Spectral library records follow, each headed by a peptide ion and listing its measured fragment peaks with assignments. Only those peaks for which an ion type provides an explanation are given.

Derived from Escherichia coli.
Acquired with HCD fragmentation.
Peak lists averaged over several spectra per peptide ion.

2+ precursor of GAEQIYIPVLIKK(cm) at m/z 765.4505
129.0662 58 b2
136.0759 75 imm. Y
187.1086 27 y1-H2O
240.0985 42 b3-H2O
258.1090 95 b3
329.1470 12 int. AEQ
333.2150 45 y2
386.1683 37 b4
446.2995 18 y3
471.2579 12 a5
473.2762 13 int. YIPV
499.2511 15 b5
559.3818 16 y4
755.5068 100 y6
868.5996 28 y7
1031.6534 66 y8
1144.7455 18 y9
1145.7316 12 y9 isotope
Confidence in the match: high

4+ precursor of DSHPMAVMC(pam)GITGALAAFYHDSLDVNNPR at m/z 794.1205
230.1137 24 int. TGA
232.0755 11 int. C(pam)G
242.1501 17 int. GAL
255.1464 10 y2-NH3
313.1880 10 int. GALA
322.1150 13 b3-H2O
340.1246 24 b3
500.2586 19 y4
568.2215 13 b5
583.7812 30 y10++
599.3273 42 y5
639.2539 36 b6
657.7865 15 b12++
665.3155 18 y11++
714.3560 28 y6
738.3220 82 b7
738.8470 21 y12++
774.3657 40 y13++
809.8842 59 y14++
827.4376 12 y7
866.4260 40 y15++
869.3608 50 b8
901.9466 21 y16++
914.4673 46 y8
930.4550 80 y17++
980.9803 100 y18++
1029.4976 62 y9
1043.4077 17 b9
1066.0291 19 y20++
1166.5554 69 y10
1213.5164 16 b11
1329.6177 43 y11
1476.6863 28 y12
1547.7218 19 y13
Confidence in the match: high

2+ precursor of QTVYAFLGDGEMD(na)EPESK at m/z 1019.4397
147.1135 29 y1
202.1203 13 a2
212.1038 37 b2-H2O
213.0881 16 b2-NH3
230.1144 50 b2
234.1460 65 y2
311.1727 34 b3-H2O
314.1362 16 int. PES
329.1837 20 b3
460.2424 84 y4
475.2211 20 b4-NH3
545.2751 14 b5-H2O
546.2603 20 b5-NH3
571.2772 28 y5-H2O
589.2853 28 y5
855.3596 15 y15++
1010.4395 60 p-H2O++
1010.9312 100 p-NH3++
1043.3978 28 y9
1197.4373 12 y11-H2O
1215.4408 50 y11
1328.5271 33 y12
1432.5854 14 b13-NH3
1449.5941 43 b13
1475.5964 54 y13
1546.6289 46 y14
1550.6405 12 a14
1561.6272 19 b14-NH3
1578.6500 34 b14
1709.6954 31 y15
1804.7330 15 b16
1808.7800 14 y16
Confidence in the match: high